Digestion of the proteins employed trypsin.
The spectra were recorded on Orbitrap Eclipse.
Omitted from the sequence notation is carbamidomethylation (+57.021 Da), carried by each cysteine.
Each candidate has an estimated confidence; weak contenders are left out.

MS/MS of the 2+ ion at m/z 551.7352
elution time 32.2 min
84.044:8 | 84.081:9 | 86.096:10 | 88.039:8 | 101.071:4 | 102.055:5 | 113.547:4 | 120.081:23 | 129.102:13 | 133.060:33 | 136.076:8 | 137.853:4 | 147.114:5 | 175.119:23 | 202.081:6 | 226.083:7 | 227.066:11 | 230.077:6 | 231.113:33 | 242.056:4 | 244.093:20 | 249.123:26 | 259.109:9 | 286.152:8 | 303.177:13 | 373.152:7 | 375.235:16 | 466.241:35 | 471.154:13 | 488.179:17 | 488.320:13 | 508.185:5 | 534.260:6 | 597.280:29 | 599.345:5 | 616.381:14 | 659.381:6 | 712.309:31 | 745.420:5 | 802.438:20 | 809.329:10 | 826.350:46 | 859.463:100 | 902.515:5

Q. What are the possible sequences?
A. EFNDMYQR - firm, 99%

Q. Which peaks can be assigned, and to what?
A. immonium E-H2O (84.044) | immonium D (88.039) | immonium Q (101.071) | a(1)+ (102.055) | immonium F (120.081) | immonium Y (136.076) | y(1)+ (175.119) | int. ND-CO (202.081) | int. ND (230.077) | a(2)+ (249.123) | b(2)-H2O+ (259.109) | y(2)-NH3+ (286.152) | y(2)+ (303.177) | b(3)-H2O+ (373.152) | y(3)+ (466.241) | b(4)-H2O+ (488.179) | int. FNDM (508.185) | y(4)+ (597.280) | y(5)+ (712.309) | y(6)-NH3+ (809.329) | y(6)+ (826.350)
Probable second peptide in the scan: DQGGEQLSLR (2+), giving b(2)+ (244.093) | y(3)+ (375.235) | y(4)+ (488.320) | y(5)+ (616.381) | y(6)+ (745.420) | y(7)+ (802.438) | y(8)+ (859.463)